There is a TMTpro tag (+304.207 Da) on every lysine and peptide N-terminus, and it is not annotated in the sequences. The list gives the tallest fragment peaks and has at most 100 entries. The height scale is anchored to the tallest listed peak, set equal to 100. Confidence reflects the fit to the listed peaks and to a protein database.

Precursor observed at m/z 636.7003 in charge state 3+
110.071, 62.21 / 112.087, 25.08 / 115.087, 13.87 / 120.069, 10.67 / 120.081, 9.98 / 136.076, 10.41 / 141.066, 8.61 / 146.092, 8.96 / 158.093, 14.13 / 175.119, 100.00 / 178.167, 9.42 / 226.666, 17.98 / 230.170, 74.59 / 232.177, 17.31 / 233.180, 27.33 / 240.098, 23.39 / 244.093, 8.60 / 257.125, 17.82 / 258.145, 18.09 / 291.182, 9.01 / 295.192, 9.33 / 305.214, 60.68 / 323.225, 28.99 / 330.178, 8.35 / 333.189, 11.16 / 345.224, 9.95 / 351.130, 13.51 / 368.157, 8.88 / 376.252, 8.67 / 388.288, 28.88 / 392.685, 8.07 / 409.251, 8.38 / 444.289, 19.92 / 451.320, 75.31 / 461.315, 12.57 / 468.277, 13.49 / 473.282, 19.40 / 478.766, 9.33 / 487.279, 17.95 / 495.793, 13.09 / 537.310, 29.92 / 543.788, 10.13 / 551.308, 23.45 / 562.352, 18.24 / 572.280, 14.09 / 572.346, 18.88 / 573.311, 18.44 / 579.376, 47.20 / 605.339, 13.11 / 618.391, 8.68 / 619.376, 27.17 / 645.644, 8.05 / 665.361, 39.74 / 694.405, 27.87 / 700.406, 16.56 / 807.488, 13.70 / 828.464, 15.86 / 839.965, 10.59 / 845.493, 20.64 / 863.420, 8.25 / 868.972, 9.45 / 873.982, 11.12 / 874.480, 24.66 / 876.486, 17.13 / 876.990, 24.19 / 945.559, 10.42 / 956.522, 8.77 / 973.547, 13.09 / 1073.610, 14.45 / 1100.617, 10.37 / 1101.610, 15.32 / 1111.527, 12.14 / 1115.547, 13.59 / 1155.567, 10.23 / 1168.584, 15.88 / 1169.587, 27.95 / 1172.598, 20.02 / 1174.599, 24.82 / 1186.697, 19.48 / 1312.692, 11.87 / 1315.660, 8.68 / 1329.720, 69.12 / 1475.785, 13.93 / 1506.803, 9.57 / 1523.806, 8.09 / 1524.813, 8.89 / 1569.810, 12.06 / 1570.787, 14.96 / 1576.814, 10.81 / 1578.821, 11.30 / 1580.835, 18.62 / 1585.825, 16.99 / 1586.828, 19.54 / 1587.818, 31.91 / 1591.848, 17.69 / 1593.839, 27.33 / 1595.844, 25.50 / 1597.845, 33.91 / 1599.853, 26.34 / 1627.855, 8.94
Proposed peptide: RQQQQQLDQK
Confidence in the match: confident
Mods: only the fixed ones
Intensity explained: 31%
Backbone bonds with an ion: 8 of 9
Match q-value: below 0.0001
Protein match: Protein HIRA (HIRA, P54198)
Species: Homo sapiens
Precursor neutral mass: 1907.079 Da
Residues whose order the peaks leave open: none
Fragment assignments: 451.320 y1; 579.376 y2; 694.405 y3; 807.488 y4; 468.277 y5++; 461.315 b1; 295.192 b2++; 845.493 b4; 973.547 b5; 487.279 b5++; 1101.610 b6; 551.308 b6++; 1329.720 b8; 665.361 b8++; 562.352 y2-NH3; 572.346 b2-NH3; 700.406 b3-NH3; 828.464 b4-NH3; 956.522 b5-NH3; 478.766 b5-NH3++; 1312.692 b8-NH3; 945.559 a5; 1073.610 a6; 112.087 immonium R-NH3; 305.214 whole tag

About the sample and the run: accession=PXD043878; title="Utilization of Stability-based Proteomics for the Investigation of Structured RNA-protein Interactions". Sample from Homo sapiens. Conditions of this sample: strain: LNCaP; material: nuclear lysate. The sample was digested using trypsin. Spectra were recorded on Orbitrap Exploris 480 using HCD fragmentation.